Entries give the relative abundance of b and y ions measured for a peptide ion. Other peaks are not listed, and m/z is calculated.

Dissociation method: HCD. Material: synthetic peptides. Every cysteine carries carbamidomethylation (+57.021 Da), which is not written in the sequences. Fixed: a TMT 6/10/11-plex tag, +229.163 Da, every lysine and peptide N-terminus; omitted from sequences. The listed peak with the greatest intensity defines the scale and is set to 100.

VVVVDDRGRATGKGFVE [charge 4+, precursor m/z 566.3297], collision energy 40
m/z=148.06; abundance=8; id=y1
m/z=247.13; abundance=4; id=y2
m/z=329.24; abundance=17; id=b1
m/z=409.25; abundance=1; id=b9^3+
m/z=428.31; abundance=24; id=b2
m/z=469.61; abundance=26; id=y11^3+
m/z=506.80; abundance=1; id=b7^2+
m/z=507.95; abundance=100; id=y12^3+
m/z=527.38; abundance=19; id=b3
m/z=546.29; abundance=1; id=y13^3+
m/z=625.86; abundance=6; id=y10^2+
m/z=645.36; abundance=3; id=y16^3+
m/z=703.91; abundance=1; id=y11^2+
m/z=741.47; abundance=31; id=b5
m/z=856.50; abundance=2; id=b6
m/z=967.54; abundance=1; id=y16^2+

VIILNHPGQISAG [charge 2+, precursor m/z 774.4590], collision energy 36
m/z=147.08; abundance=1; id=y2
m/z=234.11; abundance=2; id=y3
m/z=329.24; abundance=35; id=b1
m/z=347.19; abundance=2; id=y4
m/z=442.32; abundance=43; id=b2
m/z=460.30; abundance=31; id=b6^2+
m/z=475.25; abundance=1; id=y5
m/z=508.83; abundance=4; id=b7^2+
m/z=537.34; abundance=31; id=b8^2+
m/z=555.41; abundance=46; id=b3
m/z=601.37; abundance=74; id=b9^2+
m/z=629.33; abundance=30; id=y7
m/z=657.91; abundance=16; id=b10^2+
m/z=668.49; abundance=47; id=b4
m/z=701.42; abundance=9; id=b11^2+
m/z=736.94; abundance=3; id=b12^2+
m/z=766.38; abundance=3; id=y8
m/z=782.53; abundance=100; id=b5
m/z=880.43; abundance=2; id=y9
m/z=919.59; abundance=40; id=b6
m/z=993.51; abundance=1; id=y10
m/z=1073.67; abundance=1; id=b8
m/z=1106.60; abundance=1; id=y11
m/z=1219.68; abundance=2; id=y12

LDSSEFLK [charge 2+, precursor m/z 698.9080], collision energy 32
m/z=343.25; abundance=42; id=b1
m/z=376.28; abundance=71; id=y1
m/z=458.28; abundance=100; id=b2
m/z=489.36; abundance=28; id=y2
m/z=545.31; abundance=17; id=b3
m/z=632.35; abundance=14; id=b4
m/z=636.43; abundance=39; id=y3
m/z=761.39; abundance=49; id=b5
m/z=765.47; abundance=13; id=y4
m/z=852.50; abundance=15; id=y5
m/z=908.46; abundance=38; id=b6
m/z=939.53; abundance=59; id=y6
m/z=1021.54; abundance=30; id=b7
m/z=1054.56; abundance=37; id=y7

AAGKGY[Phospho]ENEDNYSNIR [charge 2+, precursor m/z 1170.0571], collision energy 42
m/z=175.12; abundance=72; id=y1
m/z=288.20; abundance=16; id=y2
m/z=301.21; abundance=64; id=b1
m/z=372.24; abundance=35; id=b2
m/z=402.25; abundance=14; id=y3
m/z=429.27; abundance=18; id=b3
m/z=489.28; abundance=20; id=y4
m/z=652.34; abundance=15; id=y5
m/z=766.38; abundance=100; id=y6
m/z=786.52; abundance=14; id=b4
m/z=843.55; abundance=8; id=b5
m/z=844.39; abundance=6; id=b11^2+
m/z=881.41; abundance=18; id=y7
m/z=1124.50; abundance=10; id=y9
m/z=1253.54; abundance=4; id=y10
m/z=1553.59; abundance=3; id=y12

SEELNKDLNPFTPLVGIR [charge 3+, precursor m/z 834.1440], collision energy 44
m/z=175.12; abundance=98; id=y1
m/z=288.20; abundance=10; id=y2
m/z=317.20; abundance=44; id=b1
m/z=345.22; abundance=24; id=y3
m/z=444.29; abundance=20; id=y4
m/z=446.24; abundance=64; id=b2
m/z=557.38; abundance=6; id=y5
m/z=575.29; abundance=97; id=b3
m/z=580.34; abundance=11; id=b6^2+
m/z=637.85; abundance=100; id=b7^2+
m/z=654.43; abundance=64; id=y6
m/z=688.37; abundance=35; id=b4
m/z=694.40; abundance=17; id=b8^2+
m/z=751.42; abundance=56; id=b9^2+
m/z=755.48; abundance=16; id=y7
m/z=799.94; abundance=5; id=b10^2+
m/z=802.41; abundance=30; id=b5
m/z=873.48; abundance=3; id=b11^2+
m/z=902.55; abundance=12; id=y8
m/z=999.60; abundance=57; id=y9
m/z=1113.64; abundance=13; id=y10
m/z=1226.73; abundance=29; id=y11
m/z=1274.70; abundance=9; id=b7
m/z=1341.75; abundance=8; id=y12
m/z=1501.83; abundance=3; id=b9

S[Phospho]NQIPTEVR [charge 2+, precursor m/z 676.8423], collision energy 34
m/z=175.12; abundance=46; id=y1
m/z=274.19; abundance=100; id=y2
m/z=397.17; abundance=17; id=b1
m/z=403.23; abundance=4; id=y3
m/z=504.28; abundance=3; id=y4
m/z=511.21; abundance=3; id=b2
m/z=601.33; abundance=74; id=y5
m/z=639.27; abundance=23; id=b3
m/z=714.41; abundance=12; id=y6
m/z=752.35; abundance=37; id=b4
m/z=842.47; abundance=6; id=y7
m/z=956.52; abundance=15; id=y8
m/z=1178.57; abundance=2; id=b8

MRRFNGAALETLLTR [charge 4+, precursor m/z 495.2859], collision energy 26
m/z=175.12; abundance=14; id=y1
m/z=195.13; abundance=4; id=y3^2+
m/z=251.67; abundance=9; id=y4^2+
m/z=276.17; abundance=30; id=y2
m/z=302.19; abundance=9; id=y5^2+
m/z=354.87; abundance=2; id=b7^3+
m/z=378.54; abundance=12; id=b8^3+
m/z=389.25; abundance=100; id=y3
m/z=416.24; abundance=25; id=b9^3+
m/z=459.25; abundance=98; id=b10^3+
m/z=492.94; abundance=49; id=b11^3+
m/z=502.33; abundance=47; id=y4
m/z=530.63; abundance=6; id=b12^3+
m/z=531.80; abundance=4; id=b7^2+
m/z=567.31; abundance=36; id=b8^2+
m/z=568.33; abundance=6; id=b13^3+
m/z=603.38; abundance=45; id=y5
m/z=623.86; abundance=32; id=b9^2+
m/z=688.38; abundance=54; id=b10^2+
m/z=732.43; abundance=11; id=y6
m/z=738.90; abundance=36; id=b11^2+
m/z=795.44; abundance=10; id=b12^2+

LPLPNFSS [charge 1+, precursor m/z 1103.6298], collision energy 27
m/z=343.25; abundance=53; id=b1
m/z=440.31; abundance=8; id=b2
m/z=551.25; abundance=68; id=y5
m/z=553.39; abundance=100; id=b3
m/z=650.44; abundance=1; id=b4
m/z=664.33; abundance=4; id=y6
m/z=761.38; abundance=85; id=y7
m/z=764.49; abundance=9; id=b5
m/z=911.56; abundance=15; id=b6
m/z=998.59; abundance=14; id=b7

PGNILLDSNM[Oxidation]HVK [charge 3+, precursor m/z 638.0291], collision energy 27
m/z=306.71; abundance=35; id=y3^2+
m/z=376.28; abundance=96; id=y1
m/z=380.22; abundance=18; id=y4^2+
m/z=437.24; abundance=13; id=y5^2+
m/z=475.34; abundance=60; id=y2
m/z=480.76; abundance=100; id=y6^2+
m/z=498.29; abundance=5; id=b3
m/z=538.27; abundance=16; id=y7^2+
m/z=594.82; abundance=6; id=y8^2+
m/z=611.37; abundance=69; id=b4
m/z=612.40; abundance=50; id=y3
m/z=719.37; abundance=39; id=b11^2+
m/z=724.46; abundance=24; id=b5
m/z=759.44; abundance=3; id=y4
m/z=768.91; abundance=22; id=b12^2+
m/z=837.54; abundance=13; id=b6
m/z=952.57; abundance=45; id=b7
m/z=1039.60; abundance=7; id=b8
m/z=1075.54; abundance=6; id=y7
m/z=1153.64; abundance=8; id=b9
m/z=1300.68; abundance=6; id=b10

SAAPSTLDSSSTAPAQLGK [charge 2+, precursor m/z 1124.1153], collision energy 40
m/z=317.20; abundance=44; id=b1
m/z=376.28; abundance=27; id=y1
m/z=388.24; abundance=100; id=b2
m/z=433.30; abundance=50; id=y2
m/z=459.28; abundance=93; id=b3
m/z=546.38; abundance=36; id=y3
m/z=556.33; abundance=3; id=b4
m/z=643.36; abundance=12; id=b5
m/z=674.44; abundance=19; id=y4
m/z=744.41; abundance=17; id=b6
m/z=745.48; abundance=5; id=y5
m/z=842.53; abundance=71; id=y6
m/z=857.49; abundance=8; id=b7
m/z=913.57; abundance=14; id=y7
m/z=972.52; abundance=30; id=b8
m/z=1014.61; abundance=6; id=y8
m/z=1059.55; abundance=6; id=b9
m/z=1101.65; abundance=7; id=y9
m/z=1146.58; abundance=5; id=b10
m/z=1188.68; abundance=3; id=y10
m/z=1233.62; abundance=7; id=b11
m/z=1275.71; abundance=9; id=y11
m/z=1334.66; abundance=6; id=b12
m/z=1390.74; abundance=5; id=y12
m/z=1405.70; abundance=6; id=b13

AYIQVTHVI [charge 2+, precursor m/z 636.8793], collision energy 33
m/z=231.17; abundance=5; id=y2
m/z=301.21; abundance=5; id=b1
m/z=368.23; abundance=17; id=y3
m/z=464.27; abundance=9; id=b2
m/z=469.28; abundance=6; id=y4
m/z=521.80; abundance=100; id=b7^2+
m/z=571.33; abundance=48; id=b8^2+
m/z=577.35; abundance=17; id=b3
m/z=705.41; abundance=37; id=b4
m/z=804.48; abundance=33; id=b5
m/z=905.53; abundance=75; id=b6
m/z=1042.59; abundance=3; id=b7